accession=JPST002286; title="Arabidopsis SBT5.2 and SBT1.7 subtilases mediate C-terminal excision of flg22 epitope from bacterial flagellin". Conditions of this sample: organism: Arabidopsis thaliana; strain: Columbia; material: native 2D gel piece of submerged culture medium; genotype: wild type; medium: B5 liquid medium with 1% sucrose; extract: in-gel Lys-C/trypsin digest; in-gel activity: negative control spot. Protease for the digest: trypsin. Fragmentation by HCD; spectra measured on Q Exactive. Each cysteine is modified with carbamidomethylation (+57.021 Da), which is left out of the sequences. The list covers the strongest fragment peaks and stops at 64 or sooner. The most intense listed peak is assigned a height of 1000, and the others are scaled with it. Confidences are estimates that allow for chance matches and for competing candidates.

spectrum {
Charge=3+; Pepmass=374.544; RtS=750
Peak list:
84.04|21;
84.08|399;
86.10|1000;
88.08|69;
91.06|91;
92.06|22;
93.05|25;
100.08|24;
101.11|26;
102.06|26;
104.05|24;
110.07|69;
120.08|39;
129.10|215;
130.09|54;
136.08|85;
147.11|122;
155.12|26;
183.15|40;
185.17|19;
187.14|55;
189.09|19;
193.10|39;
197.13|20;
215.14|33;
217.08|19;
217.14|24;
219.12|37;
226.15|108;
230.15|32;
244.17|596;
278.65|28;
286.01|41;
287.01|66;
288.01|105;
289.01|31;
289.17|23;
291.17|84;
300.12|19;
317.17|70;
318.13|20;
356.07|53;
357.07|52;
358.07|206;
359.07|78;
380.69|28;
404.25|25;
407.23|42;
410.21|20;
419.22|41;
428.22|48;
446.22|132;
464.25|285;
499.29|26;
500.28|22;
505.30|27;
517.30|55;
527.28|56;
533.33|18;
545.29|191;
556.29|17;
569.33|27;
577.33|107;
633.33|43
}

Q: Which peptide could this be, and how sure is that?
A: KTSEVIGYPK (99%)

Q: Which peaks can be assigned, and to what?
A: 84.04 (E-H2O immonium) | 84.08 (K-NH3 immonium) | 86.10 (L/I immonium) | 101.11 (a1) | 102.06 (E immonium) | 129.10 (y1-H2O) | 130.09 (y1-NH3) | 136.08 (Y immonium) | 147.11 (y1) | 189.09 (int(TS)) | 217.08 (int(SE)) | 226.15 (y2-H2O) | 230.15 (b2) | 244.17 (y2) | 289.17 (y5++) | 300.12 (int(TSE-H2O)) | 318.13 (int(TSE)) | 407.23 (y3) | 428.22 (b4-H2O) | 446.22 (b4) | 464.25 (y4) | 517.30 (a5) | 527.28 (b5-H2O) | 545.29 (b5) | 577.33 (y5)

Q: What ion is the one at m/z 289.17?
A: m/z: 289.17 | Ion: y5++ | Description: the last 5 residues (IGYPK), charge 2+

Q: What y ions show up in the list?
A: y1, y2, y3, y4 and y5.

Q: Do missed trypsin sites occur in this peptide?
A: 1 found, after K1.

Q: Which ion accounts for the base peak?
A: m/z 86.10 corresponds to L/I immonium, i.e. the immonium ion of leucine or isoleucine.